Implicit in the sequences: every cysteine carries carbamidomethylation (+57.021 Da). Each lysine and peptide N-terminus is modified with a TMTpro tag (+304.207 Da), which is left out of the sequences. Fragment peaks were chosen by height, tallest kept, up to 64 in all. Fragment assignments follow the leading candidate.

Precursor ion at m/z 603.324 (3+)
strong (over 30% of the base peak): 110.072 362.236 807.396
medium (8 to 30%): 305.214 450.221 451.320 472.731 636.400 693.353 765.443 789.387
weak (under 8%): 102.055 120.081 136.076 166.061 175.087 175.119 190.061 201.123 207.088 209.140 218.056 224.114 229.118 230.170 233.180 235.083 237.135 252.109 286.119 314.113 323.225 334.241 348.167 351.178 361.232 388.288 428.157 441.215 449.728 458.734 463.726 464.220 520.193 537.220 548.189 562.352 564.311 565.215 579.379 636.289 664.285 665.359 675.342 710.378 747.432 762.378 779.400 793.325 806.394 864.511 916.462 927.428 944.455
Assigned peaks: 102.055 Imm-E, 110.072 Imm-H, 201.123 int VE-CO, 209.140 int HV-CO, 224.114 int NH-CO, 229.118 int VE, 237.135 int HV, 252.109 int NH, 305.214 cleaved tag, 334.241 a1, 351.178 int NHV, 362.236 b1, 451.320 y1, 463.726 b5-H2O++, 464.220 b5-NH3++, 472.731 b5++, 562.352 y2-NH3, 564.311 b2, 579.379 y2, 636.400 y3, 665.359 a3, 675.342 b3-H2O, 693.353 b3, 747.432 y4-H2O, 765.443 y4, 779.400 a4, 789.387 b4-H2O, 807.396 b4, 864.511 y5, 916.462 a5, 927.428 b5-NH3, 944.455 b5
Plausible peptides:
1. GW[Oxidation]ENHVEGQK, highly likely
Modifications: oxidation on W2; Matched intensity: 77%; Backbone bonds with an ion: 9 of 9; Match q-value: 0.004; Protein's organism: Homo sapiens; Order not shown by the fragments: none

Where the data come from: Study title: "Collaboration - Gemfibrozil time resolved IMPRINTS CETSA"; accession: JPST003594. The sample comes from Homo sapiens. Digestion: trypsin. Instrument: Q Exactive; fragmentation: HCD.